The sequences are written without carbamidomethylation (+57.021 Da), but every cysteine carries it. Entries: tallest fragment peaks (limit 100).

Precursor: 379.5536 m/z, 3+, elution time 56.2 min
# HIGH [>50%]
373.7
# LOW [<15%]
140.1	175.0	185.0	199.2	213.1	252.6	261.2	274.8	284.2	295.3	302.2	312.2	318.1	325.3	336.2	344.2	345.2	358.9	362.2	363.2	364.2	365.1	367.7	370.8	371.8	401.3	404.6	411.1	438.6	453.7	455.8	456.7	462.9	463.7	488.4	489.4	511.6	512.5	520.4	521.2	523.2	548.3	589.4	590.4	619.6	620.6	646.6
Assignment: PDVVHTSLLR (99%)
Chemical formula: C50H85N15O15
Mass error: +3.5 ppm
Share of listed intensity explained: 74%
Cleavages seen: 7 of 9
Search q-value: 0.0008
Cleavage: one end was not made by the enzyme
Ions assigned: 373.7 precursor-H2O 3+, 520.4 y9 2+, 488.4 y4, 325.3 b6 2+, 589.4 y5, 462.9 y8 2+, 274.8 b5 2+, 401.3 y3, 213.1 b2, 548.3 b5, 312.2 b3, 590.4 y5 13C, 411.1 b4, 489.4 y4 13C

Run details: Sample species: Cutibacterium granulosum DSM 20700. Peptides were produced with trypsin as the protease. The instrument was Orbitrap Fusion Lumos, and the fragmentation method was CID. Fragments were measured at unit resolution, so match them within 0.5 m/z.